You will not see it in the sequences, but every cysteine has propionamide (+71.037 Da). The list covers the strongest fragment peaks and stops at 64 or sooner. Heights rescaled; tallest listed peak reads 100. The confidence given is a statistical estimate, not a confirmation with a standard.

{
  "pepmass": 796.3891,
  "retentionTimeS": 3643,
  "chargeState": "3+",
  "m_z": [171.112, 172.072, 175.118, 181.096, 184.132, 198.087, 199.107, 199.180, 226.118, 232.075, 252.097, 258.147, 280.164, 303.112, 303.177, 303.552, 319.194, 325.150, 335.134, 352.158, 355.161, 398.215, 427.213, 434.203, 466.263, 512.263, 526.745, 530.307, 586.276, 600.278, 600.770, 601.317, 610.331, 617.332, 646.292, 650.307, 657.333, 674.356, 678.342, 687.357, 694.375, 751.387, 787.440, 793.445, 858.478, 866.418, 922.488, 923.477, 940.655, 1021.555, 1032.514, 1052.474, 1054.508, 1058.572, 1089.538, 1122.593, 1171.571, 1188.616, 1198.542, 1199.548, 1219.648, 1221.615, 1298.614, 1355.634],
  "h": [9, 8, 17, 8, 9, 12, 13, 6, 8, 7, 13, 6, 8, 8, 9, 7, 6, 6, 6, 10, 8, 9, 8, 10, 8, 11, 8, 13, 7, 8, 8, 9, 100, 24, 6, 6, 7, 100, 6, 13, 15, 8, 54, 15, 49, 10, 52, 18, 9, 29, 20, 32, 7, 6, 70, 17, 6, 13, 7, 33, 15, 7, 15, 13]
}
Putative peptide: FLHNPAADQ[Deamidated]GFVGCALGSNIQR
Match confidence: probable, 95%
PTMs: deamidation on Q9 | Mass error: -1.4 ppm | Share of listed intensity explained: 53% | Cleavages seen: 15 of 21 | Order taken from the database: F1-H3, P5-A7, Q9-G10, N19-I20
Assigned peaks:
* 171.112 = internal-LG
* 175.118 = y1
* 232.075 = internal-GC
* 258.147 = internal-LGS
* 303.112 = internal-GCA
* 303.177 = y2
* 355.161 = internal-PAAD
* 398.215 = b3
* 512.263 = b4
* 526.745 = b10++
* 530.307 = y4
* 600.278 = b11++
* 617.332 = y5
* 657.333 = y6-NH3
* 674.356 = y6
* 751.387 = b7
* 787.440 = y7
* 858.478 = y8
* 866.418 = b8
* 1032.514 = y9
* 1052.474 = b10
* 1089.538 = y10
* 1171.571 = y11-NH3
* 1188.616 = y11
* 1199.548 = b11
* 1298.614 = b12
* 1355.634 = b13

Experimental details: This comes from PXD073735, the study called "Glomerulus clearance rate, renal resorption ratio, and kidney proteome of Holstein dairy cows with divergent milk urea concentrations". The sample under study is from Bos taurus. Conditions of this sample: strain: German Holstein; material: kidney cortex and medulla; medium: total mixed ration, 15% crude protein. Protein digestion was performed with trypsin. MS/MS acquired on Q Exactive HF.